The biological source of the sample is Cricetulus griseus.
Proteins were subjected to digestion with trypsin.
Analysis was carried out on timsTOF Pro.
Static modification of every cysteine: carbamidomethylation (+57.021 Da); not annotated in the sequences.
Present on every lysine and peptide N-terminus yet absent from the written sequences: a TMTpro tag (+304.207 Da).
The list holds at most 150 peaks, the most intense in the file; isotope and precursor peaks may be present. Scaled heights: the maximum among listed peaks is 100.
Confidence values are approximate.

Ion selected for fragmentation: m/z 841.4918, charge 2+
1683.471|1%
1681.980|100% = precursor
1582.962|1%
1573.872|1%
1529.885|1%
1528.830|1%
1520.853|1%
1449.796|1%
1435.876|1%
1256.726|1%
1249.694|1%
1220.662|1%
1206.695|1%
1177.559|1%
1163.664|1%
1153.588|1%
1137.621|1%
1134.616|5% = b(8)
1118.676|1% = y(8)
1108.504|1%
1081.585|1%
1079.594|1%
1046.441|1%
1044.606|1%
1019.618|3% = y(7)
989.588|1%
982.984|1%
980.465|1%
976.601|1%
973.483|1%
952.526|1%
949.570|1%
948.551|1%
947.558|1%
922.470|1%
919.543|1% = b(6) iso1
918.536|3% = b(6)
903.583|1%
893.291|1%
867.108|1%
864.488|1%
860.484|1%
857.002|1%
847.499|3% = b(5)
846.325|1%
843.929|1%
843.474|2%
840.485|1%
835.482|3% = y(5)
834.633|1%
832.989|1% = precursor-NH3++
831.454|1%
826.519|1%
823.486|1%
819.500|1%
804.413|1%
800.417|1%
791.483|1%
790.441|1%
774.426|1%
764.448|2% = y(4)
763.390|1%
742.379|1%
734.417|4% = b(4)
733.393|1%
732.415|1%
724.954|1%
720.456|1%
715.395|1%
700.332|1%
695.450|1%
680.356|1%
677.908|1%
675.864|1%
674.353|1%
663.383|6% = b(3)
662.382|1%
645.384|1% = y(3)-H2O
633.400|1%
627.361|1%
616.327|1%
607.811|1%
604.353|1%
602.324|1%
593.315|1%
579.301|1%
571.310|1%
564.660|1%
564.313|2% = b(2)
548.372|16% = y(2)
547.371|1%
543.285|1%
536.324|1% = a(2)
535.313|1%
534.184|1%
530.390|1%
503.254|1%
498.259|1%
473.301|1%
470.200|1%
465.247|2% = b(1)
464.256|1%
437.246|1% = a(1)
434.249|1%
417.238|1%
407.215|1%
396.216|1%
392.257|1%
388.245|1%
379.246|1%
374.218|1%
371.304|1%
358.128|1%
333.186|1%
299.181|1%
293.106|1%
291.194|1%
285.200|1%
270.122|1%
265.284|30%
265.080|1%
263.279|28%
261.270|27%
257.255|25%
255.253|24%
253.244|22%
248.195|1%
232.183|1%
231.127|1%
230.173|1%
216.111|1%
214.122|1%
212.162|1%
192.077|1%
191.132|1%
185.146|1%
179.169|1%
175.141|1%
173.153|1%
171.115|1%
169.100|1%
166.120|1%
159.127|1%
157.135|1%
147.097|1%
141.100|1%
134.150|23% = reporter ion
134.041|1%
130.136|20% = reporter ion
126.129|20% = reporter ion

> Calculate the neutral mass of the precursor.
1680.969 Da, where the mass equals 2 times (m/z − 1.00728).

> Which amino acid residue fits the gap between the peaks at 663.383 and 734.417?
Gap: 71.034 | Match: alanine (A) | Residue mass: 71.037

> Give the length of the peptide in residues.
Peptide length = 10 residues.

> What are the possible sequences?
CVVALATDPK [firm]

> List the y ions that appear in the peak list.
y2, y4, y5, y7 and y8.

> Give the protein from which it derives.
Dehydrogenase/reductase 1 (Dhrs1, G3HDD0), residues 235 to 244.